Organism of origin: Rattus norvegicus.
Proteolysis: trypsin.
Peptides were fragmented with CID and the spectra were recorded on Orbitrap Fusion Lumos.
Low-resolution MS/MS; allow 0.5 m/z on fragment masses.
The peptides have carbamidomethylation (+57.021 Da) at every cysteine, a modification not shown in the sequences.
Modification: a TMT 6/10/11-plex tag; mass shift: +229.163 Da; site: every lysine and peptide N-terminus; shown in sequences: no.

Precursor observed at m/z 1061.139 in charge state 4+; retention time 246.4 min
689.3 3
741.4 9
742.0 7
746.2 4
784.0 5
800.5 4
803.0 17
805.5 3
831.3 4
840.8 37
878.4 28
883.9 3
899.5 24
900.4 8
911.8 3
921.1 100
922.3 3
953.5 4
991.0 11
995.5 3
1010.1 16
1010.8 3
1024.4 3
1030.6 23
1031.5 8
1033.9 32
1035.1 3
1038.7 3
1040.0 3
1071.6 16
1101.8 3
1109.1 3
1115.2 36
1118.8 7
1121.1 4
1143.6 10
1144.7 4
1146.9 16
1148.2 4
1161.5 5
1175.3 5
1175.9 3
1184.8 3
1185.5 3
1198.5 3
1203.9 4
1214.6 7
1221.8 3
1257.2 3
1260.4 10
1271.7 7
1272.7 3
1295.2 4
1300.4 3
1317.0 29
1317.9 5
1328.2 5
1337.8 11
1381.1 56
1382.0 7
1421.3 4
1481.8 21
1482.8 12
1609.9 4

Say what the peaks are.
y(6)+ at 689.3 | y(8)+ +PI at 899.5 | y(9)+ +M at 1030.6 | y(10)+ +I at 1143.6 | y(11)+ +A at 1214.6 | y(12)+ +G at 1271.7 | y(14)+ +PL at 1481.8 | y(14)++ at 741.4 | y(15)+ +Q at 1609.9 | b(14)++ at 1118.8 | b(15)++ +I at 1175.3 | b(16)++ +G at 1203.9 | b(16)+++ at 803.0 | b(17)++ +L at 1260.4 | b(17)+++ at 840.8 | b(18)++ +I at 1317.0 | b(18)+++ at 878.4 | b(19)++ +Q at 1381.1 | b(19)+++ at 921.1 | b(22)+++ +PLG at 1010.1 | b(23)+++ +A at 1033.9 | b(24)+++ +I at 1071.6 | b(25)+++ +M at 1115.2 | b(31)+++ at 1337.8 | y(8)+ M+1 at 900.4 | y(9)+ M+1 at 1031.5 | y(10)+ M+1 at 1144.7 | y(12)+ M+1 at 1272.7 | y(14)+ M+1 at 1482.8

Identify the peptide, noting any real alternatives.
KVFPPNLEKPTLAIIGLIQPLGAIMPISELQGR - 99%

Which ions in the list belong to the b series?
b14, b15, b16, b17, b18, b19, b22, b23, b24, b25 and b31.